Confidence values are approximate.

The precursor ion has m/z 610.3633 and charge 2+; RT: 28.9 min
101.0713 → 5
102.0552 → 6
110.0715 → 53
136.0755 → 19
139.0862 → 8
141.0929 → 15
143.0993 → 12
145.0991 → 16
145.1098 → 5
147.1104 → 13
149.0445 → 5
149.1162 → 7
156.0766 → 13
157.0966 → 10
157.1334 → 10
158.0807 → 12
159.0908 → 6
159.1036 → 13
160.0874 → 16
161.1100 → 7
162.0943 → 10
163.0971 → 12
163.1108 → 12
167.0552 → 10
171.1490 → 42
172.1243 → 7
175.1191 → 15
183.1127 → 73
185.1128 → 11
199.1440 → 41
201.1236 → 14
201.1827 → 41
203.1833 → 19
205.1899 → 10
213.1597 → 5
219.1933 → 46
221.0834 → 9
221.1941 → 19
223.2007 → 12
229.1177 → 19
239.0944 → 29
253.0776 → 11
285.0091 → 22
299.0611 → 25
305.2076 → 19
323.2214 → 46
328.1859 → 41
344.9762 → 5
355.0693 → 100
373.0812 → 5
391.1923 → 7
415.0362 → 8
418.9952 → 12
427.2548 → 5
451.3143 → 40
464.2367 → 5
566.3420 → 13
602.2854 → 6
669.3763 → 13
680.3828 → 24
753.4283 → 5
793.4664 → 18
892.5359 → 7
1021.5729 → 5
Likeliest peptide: VVEVLNDK[iTRAQ8plex]
Chance of being right: 99%
Molecular formula: C47[13C]7H94N13[15N]O17 | Monoisotopic mass: 1218.7127 Da | Error: -0.5 ppm | Intensity explained: 21% | Taxon: Penaeus vannamei | Observed mass: 1218.712 Da | Order not shown by the fragments: none
Explained peaks: immonium E (102.0552); a2 (171.1490); b2 (199.1440); b3 (328.1859); b4 (427.2548); y1 (451.3143); y2 (566.3420); y3 (680.3828); y4 (793.4664); y5 (892.5359); y6 (1021.5729)

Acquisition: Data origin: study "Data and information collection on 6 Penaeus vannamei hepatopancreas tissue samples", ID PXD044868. Sample source (organism): Penaeus vannamei. The sample: material: hepatopancreas; treatment: white spot syndrome virus infection; time: 12 h post infection. Proteins were proteolysed with trypsin. Run on Q Exactive HF.